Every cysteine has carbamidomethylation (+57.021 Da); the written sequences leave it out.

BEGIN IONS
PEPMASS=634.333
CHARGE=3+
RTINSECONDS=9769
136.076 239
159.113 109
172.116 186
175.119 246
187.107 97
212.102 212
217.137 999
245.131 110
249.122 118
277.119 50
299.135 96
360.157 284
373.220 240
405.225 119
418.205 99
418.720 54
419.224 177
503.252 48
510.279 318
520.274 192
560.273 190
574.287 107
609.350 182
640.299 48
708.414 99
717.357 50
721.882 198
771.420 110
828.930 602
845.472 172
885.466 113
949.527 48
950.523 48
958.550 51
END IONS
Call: MLDVAEHFLHVVHPTR
Confidence: confident, 99%
Chemical formula: C86H133N25O22S
Monoisotopic mass: 1899.9778 Da
Intensity explained: 62%
Bond coverage: 11 of 15
From protein: Erythrose-4-phosphate dehydrogenase (epd, Q88D63)
Residues: 333-348
Measured neutral mass: 1899.977 Da
What each peak is: 175.12: y1 | 217.14: a2 | 245.13: b2 | 360.16: b3 | 373.22: y3 | 510.28: y4 | 609.35: y5 | 708.41: y6 | 721.88: y12^2+ | 771.42: y13^2+ | 828.93: y14^2+ | 845.47: y7 | 885.47: y15^2+ | 958.55: y8

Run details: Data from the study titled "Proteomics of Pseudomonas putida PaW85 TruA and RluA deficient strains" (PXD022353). The specimen is from Pseudomonas putida KT2440. The sample: strain: PaW85 (KT2440 isogenic); material: whole cells; genotype: rluA deletion; medium: M9 glucose + casamino acids; time: mid-log phase. Protein cleavage by trypsin. The mass spectrometer was LTQ Orbitrap XL.